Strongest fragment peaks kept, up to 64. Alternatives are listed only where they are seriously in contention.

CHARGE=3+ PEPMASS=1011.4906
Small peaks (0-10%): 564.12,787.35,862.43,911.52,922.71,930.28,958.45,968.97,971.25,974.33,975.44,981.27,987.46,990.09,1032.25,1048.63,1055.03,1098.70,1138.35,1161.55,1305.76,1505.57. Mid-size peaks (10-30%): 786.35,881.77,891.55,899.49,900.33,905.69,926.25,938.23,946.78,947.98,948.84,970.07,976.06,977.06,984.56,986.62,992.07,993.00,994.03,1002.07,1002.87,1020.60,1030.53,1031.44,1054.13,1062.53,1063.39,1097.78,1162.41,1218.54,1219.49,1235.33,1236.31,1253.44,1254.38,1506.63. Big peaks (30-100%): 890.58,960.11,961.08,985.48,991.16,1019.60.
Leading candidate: (+57.02)-YDLDFKSPDDPSRYITPDQLADLYK - unlikely, 30%
Fragment annotation:
| m/z | ion |
|---|---|
| 1062.53 | y9+ |
| 890.58 | y15++ |
| 947.98 | y16++ +D |
| 1054.13 | y18++ +PD |
| 1097.78 | y19++ +S |
| 1161.55 | y20++ +K |
| 1235.33 | y21++ +F |
| 862.43 | y22+++ +D |
| 564.12 | b4+ |
| 1138.35 | b9+ |
| 1253.44 | b10+ +D |
| 1305.76 | b22++ |
| 977.06 | b16-H2O++ |
| 926.25 | b7+ or b15-H2O++ |
| 1063.39 | y9+ isotope |
| 1254.38 | b10+ isotope |

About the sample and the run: Enzyme used for proteolysis: trypsin. Fragmented using CID. Fragment masses are of low resolution, good to about 0.5 m/z.